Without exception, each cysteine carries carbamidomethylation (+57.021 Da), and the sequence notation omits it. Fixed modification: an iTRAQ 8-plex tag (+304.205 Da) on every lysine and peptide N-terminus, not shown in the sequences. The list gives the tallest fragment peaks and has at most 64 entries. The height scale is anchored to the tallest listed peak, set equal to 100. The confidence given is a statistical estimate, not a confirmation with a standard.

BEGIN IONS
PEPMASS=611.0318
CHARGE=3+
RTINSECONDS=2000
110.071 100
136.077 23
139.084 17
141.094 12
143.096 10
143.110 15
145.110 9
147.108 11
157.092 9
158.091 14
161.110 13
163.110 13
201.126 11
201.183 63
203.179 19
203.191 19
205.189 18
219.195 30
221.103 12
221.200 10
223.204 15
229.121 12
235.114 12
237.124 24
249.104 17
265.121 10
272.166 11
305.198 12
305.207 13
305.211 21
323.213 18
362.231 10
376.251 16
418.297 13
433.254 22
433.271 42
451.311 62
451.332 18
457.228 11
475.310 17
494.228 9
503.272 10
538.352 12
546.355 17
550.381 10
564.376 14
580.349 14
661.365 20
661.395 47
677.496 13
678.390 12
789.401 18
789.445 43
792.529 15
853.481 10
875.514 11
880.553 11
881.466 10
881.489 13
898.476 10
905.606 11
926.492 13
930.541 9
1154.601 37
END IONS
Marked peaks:
110.071 imm. H
305.211 intact tag
433.271 b1
451.311 y1
546.355 b2
661.395 b3
677.496 y3
789.445 b4
792.529 y4
905.606 y5
926.492 b5
1154.601 b7
Peptide call: QLDQHLDLLK
Estimated probability: 0.99
Could also be: none close
PTMs: only the fixed ones; Formula: C68[13C]14H139N21[15N]2O23; Monoisotopic mass: 1830.0825 Da; Explained intensity: 35%; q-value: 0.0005; Protein: Laminin subunit beta 2 (LAMB2, A0ABI8ASV9); Taxon: Felis catus; Observed mass: 1830.074 Da

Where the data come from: Species: Felis catus. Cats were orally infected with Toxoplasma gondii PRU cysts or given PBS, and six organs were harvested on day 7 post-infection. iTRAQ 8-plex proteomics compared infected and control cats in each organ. Sample conditions: time: 7 days post-infection. For digestion, trypsin was used. MS used: TripleTOF 5600.